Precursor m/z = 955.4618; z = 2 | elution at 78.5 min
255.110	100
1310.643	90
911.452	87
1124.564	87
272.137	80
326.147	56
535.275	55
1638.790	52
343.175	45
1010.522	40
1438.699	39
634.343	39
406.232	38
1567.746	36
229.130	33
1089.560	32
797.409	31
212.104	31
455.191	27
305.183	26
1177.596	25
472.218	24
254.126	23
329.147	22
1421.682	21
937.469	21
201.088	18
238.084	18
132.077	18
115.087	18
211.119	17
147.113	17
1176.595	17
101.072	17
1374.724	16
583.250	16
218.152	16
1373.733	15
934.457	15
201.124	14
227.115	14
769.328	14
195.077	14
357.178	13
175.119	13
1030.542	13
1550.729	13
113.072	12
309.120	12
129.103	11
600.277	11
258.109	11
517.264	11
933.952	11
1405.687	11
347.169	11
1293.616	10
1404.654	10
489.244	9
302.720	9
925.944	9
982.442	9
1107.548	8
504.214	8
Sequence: NR(+0.98)AEQWNVNYVETSAK (prob. 99%)
Formula: C82H124N24O29; Calculated mass: 1908.8966 Da; Precursor mass error: +6.5 ppm; Taxon: Homo sapiens; Stretches of unproven order: N1-R2
Peak assignments:
255.110: b2-NH3
1310.643: y11
911.452: y8
1124.564: y10
272.137: b2
326.147: b3-NH3
535.275: y5
1638.790: y14
343.175: b3
1010.522: y9
1438.699: y12
634.343: y6
406.232: y4
1567.746: y13
229.130: int. R(+0.98)A
797.409: y7
455.191: b4-NH3
305.183: y3
472.218: b4
254.126: b2-H2O
329.147: int. AEQ
1421.682: y12-NH3
201.088: int. AE
147.113: y1
101.072: immonium Q
583.250: b5-NH3
218.152: y2
201.124: y2-NH3
769.328: b6-NH3
1550.729: y13-NH3
129.103: y1-H2O
600.277: b5
258.109: int. EQ
517.264: y5-H2O
1293.616: y11-NH3
982.442: b8-NH3

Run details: Sample origin: Homo sapiens. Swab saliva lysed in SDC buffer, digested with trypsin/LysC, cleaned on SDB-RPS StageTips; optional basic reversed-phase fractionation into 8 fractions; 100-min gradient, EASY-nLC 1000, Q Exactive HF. The peptides come from proteins digested with trypsin. Frag. method: HCD.